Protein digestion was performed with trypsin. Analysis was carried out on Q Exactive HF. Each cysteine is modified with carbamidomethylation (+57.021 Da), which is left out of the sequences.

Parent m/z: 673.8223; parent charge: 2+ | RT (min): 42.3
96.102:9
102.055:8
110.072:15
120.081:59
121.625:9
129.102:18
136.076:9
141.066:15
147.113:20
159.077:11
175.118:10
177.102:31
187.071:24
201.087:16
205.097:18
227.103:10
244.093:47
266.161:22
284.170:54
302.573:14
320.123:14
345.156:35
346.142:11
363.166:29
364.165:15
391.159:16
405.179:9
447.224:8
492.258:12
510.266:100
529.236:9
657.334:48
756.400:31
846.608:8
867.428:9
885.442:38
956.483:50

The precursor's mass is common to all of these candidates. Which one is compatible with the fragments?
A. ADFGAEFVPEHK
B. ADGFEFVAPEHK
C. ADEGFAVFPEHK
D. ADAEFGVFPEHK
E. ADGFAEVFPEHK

E; ADGFAEVFPEHK.

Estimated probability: 99%
Peaks accounted for: imm E at 102.055 | imm H at 110.072 | imm F at 120.081 | y1-H2O at 129.102 | y1 at 147.113 | a2 at 159.077 | int. GF-CO at 177.102 | b2 at 187.071 | int. AE at 201.087 | int. GF at 205.097 | int. PE at 227.103 | b3 at 244.093 | y2-H2O at 266.161 | y2 at 284.170 | int. DGF at 320.123 | a4 at 363.166 | b4 at 391.159 | int. GFAE at 405.179 | int. FAEV at 447.224 | y4-H2O at 492.258 | y4 at 510.266 | y5 at 657.334 | y6 at 756.400 | y7-H2O at 867.428 | y7 at 885.442 | y8 at 956.483